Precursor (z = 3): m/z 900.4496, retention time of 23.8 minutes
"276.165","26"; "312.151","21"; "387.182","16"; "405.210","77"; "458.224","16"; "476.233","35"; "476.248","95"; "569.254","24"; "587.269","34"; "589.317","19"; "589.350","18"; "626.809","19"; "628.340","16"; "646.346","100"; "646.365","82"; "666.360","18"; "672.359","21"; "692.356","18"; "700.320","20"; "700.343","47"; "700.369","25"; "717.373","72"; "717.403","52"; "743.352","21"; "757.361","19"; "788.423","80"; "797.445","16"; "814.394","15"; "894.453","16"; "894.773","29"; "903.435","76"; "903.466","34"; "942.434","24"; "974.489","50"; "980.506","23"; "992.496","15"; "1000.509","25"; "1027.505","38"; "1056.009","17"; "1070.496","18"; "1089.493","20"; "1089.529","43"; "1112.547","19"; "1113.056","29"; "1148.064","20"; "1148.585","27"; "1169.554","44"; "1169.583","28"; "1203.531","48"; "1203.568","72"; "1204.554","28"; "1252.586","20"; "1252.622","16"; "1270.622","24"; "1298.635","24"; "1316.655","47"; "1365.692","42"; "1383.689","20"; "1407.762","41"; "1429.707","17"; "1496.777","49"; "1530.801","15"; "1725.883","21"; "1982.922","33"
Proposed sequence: DTIGAELGGQQVTILNDADAAGLAETR (99%)
Elemental formula: C112H187N33O44 | Calculated monoisotopic mass: 2698.3410 Da | Error: -5.2 ppm | Residues the ladder does not order: D1-G4, T26-R27
Matched peaks: 276.165 [y2], 312.151 [b3-H2O], 387.182 [b4], 405.210 [y3], 458.224 [b5], 476.248 [y4], 569.254 [b6-H2O], 587.269 [b6], 589.317 [y5], 628.340 [y6-H2O], 646.346 [y6], 672.359 [a7], 700.343 [b7], 700.369 [y7-NH3], 717.403 [y7], 757.361 [b8], 788.423 [y8], 814.394 [b9], 894.453 [parent-H2O^3+], 894.773 [parent-NH3^3+], 903.466 [y9], 942.434 [b10], 974.489 [y10], 1000.509 [y20^2+], 1070.496 [b11], 1089.529 [y11], 1112.547 [y22-H2O^2+], 1113.056 [y22-NH3^2+], 1148.064 [y23-H2O^2+], 1148.585 [y23-NH3^2+], 1169.583 [b12], 1203.568 [y12], 1204.554 [y12 13C], 1252.622 [b13-H2O], 1270.622 [b13], 1298.635 [y13-H2O], 1316.655 [y13], 1365.692 [b14-H2O], 1383.689 [b14], 1429.707 [y14], 1496.777 [b15], 1530.801 [y15], 1725.883 [b17], 1982.922 [b20]

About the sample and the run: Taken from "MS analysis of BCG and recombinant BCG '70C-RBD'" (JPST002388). Conditions of this sample: organism: Mycobacterium bovis BCG; medium: Sauton medium; extract: SDS-PAGE gel band, in-gel trypsin digest. Enzyme: trypsin. These spectra were measured on TripleTOF 5600.